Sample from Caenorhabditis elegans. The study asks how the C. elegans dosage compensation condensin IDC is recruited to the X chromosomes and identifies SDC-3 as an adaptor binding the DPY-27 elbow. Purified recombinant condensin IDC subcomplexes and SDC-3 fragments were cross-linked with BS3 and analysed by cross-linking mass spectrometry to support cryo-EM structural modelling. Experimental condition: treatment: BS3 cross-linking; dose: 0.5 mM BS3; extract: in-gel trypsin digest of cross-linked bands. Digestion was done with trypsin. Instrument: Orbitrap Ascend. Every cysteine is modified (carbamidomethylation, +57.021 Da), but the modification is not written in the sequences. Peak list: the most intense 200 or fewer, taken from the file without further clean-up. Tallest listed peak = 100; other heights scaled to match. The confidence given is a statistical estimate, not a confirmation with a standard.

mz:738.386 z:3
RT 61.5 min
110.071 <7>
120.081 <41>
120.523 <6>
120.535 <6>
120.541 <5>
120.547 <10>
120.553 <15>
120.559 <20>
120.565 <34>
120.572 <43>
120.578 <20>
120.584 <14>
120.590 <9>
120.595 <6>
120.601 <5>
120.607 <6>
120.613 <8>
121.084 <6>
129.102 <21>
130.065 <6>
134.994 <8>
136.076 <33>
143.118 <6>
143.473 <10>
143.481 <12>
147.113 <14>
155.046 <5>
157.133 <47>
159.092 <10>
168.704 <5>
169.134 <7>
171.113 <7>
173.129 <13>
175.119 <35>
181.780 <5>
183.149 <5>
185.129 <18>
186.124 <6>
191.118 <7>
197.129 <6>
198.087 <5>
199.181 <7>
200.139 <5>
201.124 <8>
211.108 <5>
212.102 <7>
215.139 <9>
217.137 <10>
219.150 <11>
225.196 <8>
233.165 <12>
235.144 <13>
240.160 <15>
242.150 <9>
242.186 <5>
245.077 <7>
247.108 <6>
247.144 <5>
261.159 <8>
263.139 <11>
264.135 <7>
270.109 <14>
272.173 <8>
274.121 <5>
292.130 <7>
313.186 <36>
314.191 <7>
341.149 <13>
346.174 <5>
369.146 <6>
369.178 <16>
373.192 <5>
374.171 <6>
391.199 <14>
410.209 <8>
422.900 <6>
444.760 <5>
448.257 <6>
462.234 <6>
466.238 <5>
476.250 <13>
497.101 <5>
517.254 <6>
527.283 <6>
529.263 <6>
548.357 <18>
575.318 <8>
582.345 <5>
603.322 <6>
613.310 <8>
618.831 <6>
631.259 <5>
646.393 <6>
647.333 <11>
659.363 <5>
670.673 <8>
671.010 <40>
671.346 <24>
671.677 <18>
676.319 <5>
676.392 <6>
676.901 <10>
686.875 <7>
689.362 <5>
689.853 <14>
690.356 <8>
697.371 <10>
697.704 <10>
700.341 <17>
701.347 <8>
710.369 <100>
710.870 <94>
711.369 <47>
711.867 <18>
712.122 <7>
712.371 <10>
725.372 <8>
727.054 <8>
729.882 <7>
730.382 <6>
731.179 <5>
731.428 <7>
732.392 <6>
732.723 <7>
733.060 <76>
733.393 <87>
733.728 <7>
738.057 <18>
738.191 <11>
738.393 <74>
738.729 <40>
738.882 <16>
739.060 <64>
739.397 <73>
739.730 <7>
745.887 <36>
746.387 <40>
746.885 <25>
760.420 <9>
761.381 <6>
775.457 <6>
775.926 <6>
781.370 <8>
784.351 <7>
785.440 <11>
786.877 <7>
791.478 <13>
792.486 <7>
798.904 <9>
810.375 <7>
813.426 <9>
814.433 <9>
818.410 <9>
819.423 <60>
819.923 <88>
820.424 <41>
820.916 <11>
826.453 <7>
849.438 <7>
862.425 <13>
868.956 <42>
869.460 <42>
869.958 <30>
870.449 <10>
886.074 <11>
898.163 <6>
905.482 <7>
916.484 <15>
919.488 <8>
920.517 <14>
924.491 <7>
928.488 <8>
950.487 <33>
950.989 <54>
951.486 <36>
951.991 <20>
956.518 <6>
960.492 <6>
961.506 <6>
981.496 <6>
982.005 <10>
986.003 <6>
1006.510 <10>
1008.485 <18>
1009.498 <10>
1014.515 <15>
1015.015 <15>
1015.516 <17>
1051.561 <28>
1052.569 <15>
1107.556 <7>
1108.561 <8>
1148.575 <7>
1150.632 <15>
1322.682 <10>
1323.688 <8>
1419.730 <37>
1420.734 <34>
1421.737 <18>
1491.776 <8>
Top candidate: no reliable match
Neutral mass: 2212.136 Da